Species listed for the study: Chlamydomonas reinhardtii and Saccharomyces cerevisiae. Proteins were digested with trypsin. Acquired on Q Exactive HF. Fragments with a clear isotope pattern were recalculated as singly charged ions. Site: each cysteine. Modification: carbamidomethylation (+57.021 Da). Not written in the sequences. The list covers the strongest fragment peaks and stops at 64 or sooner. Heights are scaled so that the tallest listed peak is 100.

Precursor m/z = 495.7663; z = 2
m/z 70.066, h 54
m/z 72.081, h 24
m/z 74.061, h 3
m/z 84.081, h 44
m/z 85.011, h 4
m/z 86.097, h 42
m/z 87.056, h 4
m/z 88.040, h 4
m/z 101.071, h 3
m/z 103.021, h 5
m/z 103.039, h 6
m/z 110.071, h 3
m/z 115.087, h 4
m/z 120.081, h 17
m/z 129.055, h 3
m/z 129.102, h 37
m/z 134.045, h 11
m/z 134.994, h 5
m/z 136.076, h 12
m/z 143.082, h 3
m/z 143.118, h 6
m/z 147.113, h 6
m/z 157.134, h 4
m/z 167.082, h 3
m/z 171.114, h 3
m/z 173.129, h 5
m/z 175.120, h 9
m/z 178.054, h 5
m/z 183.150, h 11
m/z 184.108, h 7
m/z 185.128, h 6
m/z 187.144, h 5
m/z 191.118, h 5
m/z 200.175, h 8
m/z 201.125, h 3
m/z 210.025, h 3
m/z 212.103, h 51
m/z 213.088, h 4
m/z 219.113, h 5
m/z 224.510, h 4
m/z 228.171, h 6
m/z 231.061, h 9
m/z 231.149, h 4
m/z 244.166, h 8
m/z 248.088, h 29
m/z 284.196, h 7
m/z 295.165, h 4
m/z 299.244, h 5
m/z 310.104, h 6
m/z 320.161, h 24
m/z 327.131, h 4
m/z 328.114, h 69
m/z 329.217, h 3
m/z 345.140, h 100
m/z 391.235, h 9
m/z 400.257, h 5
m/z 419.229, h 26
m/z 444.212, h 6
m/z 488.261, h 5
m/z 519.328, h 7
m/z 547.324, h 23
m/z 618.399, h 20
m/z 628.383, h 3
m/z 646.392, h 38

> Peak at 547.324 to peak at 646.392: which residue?
Gap 99.068: valine (V), residue mass 99.068.

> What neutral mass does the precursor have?
989.518 Da, which is the difference m/z − 1.00728 multiplied by 2.

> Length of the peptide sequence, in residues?
9 residues long.

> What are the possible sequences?
KVTAFVPND (prob. 0.99)

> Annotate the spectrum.
P immonium	70.07
V immonium	72.08
T immonium	74.06
K-NH3 immonium	84.08
N immonium	87.06
D immonium	88.04
F immonium	120.08
y1	134.05
internal VT-CO	173.13
internal PN-CO	184.11
internal AF-CO	191.12
a2	200.18
internal VT	201.13
internal PN	212.10
internal AF	219.11
b2	228.17
y2-NH3	231.06
y2	248.09
internal TAF	320.16
y3-H2O	327.13
y3-NH3	328.11
b3	329.22
y3	345.14
b4	400.26
internal VTAF	419.23
y4	444.21
a5	519.33
b5	547.32
a6	618.40
b6-H2O	628.38
b6	646.39

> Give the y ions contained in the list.
y1, y2, y3 and y4.

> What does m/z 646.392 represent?
m/z 646.392 = b6; the first 6 residues (KVTAFV), charge 1+.

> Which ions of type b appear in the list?
b2, b3, b4, b5 and b6.

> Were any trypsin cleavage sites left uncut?
Count: 1. Location: after K1.